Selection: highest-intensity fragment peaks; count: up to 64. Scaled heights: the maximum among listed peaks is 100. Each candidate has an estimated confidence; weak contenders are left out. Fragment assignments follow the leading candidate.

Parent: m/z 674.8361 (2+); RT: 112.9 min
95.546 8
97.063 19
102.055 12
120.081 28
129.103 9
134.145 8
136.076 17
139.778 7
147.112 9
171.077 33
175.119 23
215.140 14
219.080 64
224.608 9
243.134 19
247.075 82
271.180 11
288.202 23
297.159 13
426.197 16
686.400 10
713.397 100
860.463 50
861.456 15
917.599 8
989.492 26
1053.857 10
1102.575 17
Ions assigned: 713.40 = y6, 247.08 = b2, 219.08 = a2, 860.46 = y7, 120.08 = imm(F), 989.49 = y8, 175.12 = y1, 288.20 = y2, 243.13 = LE internal, 1102.58 = y9, 426.20 = PAQE internal, 215.14 = LE-CO internal, 102.06 = imm(E), 271.18 = y2-NH3
Best hit: DMLEFPAQELR
Match confidence: 99%
Modified residues: none
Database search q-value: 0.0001
Protein match: Transcription elongation factor SPT5 (SUPT5H, O00267)
Observed mass: 1347.658 Da

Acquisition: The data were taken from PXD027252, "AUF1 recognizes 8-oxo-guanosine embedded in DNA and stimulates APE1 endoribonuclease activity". Taxon: Homo sapiens. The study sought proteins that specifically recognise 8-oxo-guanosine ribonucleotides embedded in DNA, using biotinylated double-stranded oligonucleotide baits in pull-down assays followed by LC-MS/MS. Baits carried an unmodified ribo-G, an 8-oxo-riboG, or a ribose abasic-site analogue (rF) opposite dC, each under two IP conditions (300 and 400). Proteins were cut into peptides with trypsin. Fragment spectra were generated by HCD and measured on Q Exactive.